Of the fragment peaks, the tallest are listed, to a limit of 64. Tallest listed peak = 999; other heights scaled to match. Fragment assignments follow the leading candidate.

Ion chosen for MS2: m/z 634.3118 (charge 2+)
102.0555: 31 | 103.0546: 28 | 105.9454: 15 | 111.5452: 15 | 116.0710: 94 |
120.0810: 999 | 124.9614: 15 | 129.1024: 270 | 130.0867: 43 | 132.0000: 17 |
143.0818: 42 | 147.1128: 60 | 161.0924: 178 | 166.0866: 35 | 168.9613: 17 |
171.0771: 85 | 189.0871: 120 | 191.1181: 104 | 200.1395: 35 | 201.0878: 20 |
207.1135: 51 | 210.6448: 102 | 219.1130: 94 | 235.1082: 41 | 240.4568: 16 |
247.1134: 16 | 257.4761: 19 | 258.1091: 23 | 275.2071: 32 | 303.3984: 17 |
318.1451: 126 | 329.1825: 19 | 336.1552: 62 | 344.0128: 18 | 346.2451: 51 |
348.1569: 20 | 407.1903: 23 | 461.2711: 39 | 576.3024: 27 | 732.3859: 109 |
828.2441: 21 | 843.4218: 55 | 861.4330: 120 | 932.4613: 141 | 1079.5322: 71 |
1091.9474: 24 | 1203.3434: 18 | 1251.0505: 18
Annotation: 147.1128 y1, 275.2071 y2, 346.2451 y3, 461.2711 y4, 576.3024 y5, 732.3859 y7, 861.4330 y8, 932.4613 y9, 1079.5322 y10, 189.0871 b2, 336.1552 b3, 407.1903 b4, 129.1024 y1-H2O, 130.0867 y1-NH3, 329.1825 y6-H2O²⁺, 843.4218 y8-H2O, 171.0771 b2-H2O, 318.1451 b3-H2O, 161.0924 a2, 191.1181 internal FA-CO, 200.1395 internal AK, 201.0878 internal AE, 207.1135 internal SF-CO, 219.1130 internal FA, 235.1082 internal SF, 258.1091 internal AEG, 348.1569 internal FAE, 102.0555 immonium E, 120.0810 immonium F
Candidate sequences:
  TSFAEGVDN(+0.98)AKK	secure, 99%
Calculated monoisotopic mass: 1266.6092 Da; Precursor mass error: -0.1 ppm; Backbone bonds with an ion: 9 of 11; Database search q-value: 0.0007; Precursor neutral mass: 1266.609 Da

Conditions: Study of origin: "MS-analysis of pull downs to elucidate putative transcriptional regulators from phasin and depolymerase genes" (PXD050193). Organism of origin: Cupriavidus necator H16. Digest: trypsin. These spectra were measured on Q Exactive HF. Fragment m/z values are singly charged equivalents where a charge could be assigned, and as recorded otherwise.